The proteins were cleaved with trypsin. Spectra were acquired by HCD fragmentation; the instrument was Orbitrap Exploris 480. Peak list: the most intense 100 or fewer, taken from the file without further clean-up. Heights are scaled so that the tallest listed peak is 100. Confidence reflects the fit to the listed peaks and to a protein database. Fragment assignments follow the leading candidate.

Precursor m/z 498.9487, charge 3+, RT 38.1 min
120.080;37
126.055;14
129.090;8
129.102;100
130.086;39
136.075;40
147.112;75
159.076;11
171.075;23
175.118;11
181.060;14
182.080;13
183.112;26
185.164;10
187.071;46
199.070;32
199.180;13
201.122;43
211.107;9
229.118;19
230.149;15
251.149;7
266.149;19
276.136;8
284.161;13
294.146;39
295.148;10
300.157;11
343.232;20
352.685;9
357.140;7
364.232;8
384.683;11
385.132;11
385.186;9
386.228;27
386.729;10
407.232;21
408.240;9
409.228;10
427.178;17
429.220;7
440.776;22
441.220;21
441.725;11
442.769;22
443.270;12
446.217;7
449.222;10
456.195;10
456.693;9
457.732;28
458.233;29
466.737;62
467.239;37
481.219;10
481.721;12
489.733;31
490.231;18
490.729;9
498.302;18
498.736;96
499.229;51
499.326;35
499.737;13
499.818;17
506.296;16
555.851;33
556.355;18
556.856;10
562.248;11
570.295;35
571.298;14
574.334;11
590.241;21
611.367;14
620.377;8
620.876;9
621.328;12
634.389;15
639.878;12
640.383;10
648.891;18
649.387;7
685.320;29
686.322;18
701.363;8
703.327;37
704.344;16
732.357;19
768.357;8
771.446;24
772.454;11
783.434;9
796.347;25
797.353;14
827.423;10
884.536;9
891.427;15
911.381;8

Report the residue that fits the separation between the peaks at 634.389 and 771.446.
The two peaks differ by 137.057; this matches histidine (H), residue mass 137.059.

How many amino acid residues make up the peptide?
Residues: 13.

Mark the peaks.
y1 147.112, y3 343.232, y5 634.389, y6 771.446, y6(2+) 386.228, y7 884.536, y7(2+) 442.769, y9(2+) 555.851, y10(2+) 620.377, y11(2+) 648.891, b2 199.070, b4 385.132, y1-18 129.102, y1-17 130.086, y10-18(2+) 611.367, y11-18(2+) 639.878, b2-18 181.060, a2 171.075, a4 357.140, int LLH 364.232, int HYK 429.220, imm Y 136.075, y6(2+) iso1 386.729, y7(2+) iso1 443.270, y9(2+) iso1 556.355, y9(2+) iso2 556.856, y10(2+) iso1 620.876, y11-18(2+) iso1 640.383, y11(2+) iso1 649.387, y6 iso1 772.454

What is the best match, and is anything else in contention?
* [Gln->pyro-Glu]-QSGELLLHYKPVK [firm, 98%]

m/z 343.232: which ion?
The signal at m/z 343.232 corresponds to y3, namely the last 3 residues (PVK), charge 1+.

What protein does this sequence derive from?
WD repeat-containing protein 48 homolog (wdr-48, Q20059), residues 671 to 683.

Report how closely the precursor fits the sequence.
theoretical_mz=498.9487; error=0.0 ppm.

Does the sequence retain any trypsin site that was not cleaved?
Zero.